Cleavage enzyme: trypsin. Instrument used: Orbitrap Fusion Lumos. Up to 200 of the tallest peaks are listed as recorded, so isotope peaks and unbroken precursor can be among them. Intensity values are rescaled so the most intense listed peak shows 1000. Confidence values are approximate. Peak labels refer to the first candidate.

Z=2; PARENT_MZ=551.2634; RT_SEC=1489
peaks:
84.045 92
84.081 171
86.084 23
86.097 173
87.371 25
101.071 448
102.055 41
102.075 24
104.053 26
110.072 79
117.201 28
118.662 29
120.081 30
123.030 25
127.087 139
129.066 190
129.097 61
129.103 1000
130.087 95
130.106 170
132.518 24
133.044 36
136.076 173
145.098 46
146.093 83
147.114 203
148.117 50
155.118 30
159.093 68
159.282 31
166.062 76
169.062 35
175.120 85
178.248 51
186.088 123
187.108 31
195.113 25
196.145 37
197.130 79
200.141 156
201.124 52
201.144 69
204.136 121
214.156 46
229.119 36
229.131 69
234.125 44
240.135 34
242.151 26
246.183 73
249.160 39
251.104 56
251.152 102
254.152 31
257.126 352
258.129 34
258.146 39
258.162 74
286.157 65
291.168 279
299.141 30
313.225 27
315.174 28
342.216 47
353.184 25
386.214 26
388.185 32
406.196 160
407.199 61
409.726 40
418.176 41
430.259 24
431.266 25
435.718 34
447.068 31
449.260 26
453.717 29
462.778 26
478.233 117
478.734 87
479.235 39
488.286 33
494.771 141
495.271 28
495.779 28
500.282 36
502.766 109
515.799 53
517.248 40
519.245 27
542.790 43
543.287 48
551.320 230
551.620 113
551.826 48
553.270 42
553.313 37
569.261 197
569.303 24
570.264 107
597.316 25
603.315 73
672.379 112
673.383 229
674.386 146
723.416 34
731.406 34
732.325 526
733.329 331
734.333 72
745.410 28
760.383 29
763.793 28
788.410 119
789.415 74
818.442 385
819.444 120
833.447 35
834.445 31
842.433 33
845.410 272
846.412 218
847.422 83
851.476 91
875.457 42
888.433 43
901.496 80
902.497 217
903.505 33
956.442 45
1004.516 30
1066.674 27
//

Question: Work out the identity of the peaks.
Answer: 147.114 = y1 +K, 204.136 = y2 +G, 291.168 = y3 +S, 406.196 = y4 +D, 569.261 = y5 +Y, 732.325 = y6 +Y, 845.410 = y7 +I, 129.066 = b2 +AG, 257.126 = b3 +Q, 129.103 = y1-H2O, 130.087 = y1-NH3, 187.108 = y2-NH3, 388.185 = y4-H2O, 956.442 = y8-NH3, 478.233 = y8-H2O 2+, 353.184 = b4-NH3, 101.071 = a2, 229.131 = a3, 84.045 = immonium Q-NH3, 84.081 = immonium K-NH3, 86.097 = immonium L/I, 136.076 = immonium Y, 102.075 = a2 iso1, 130.106 = y1-H2O iso1, 148.117 = y1 iso1, 258.129 = b3 iso1, 407.199 = y4 iso1, 478.734 = y8-H2O 2+ iso1, 479.235 = y8-H2O 2+ iso2, 570.264 = y5 iso1, 733.329 = y6 iso1, 734.333 = y6 iso2, 846.412 = y7 iso1, 847.422 = y7 iso2

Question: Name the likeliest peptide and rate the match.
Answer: AGQIYYDSGK [0.99]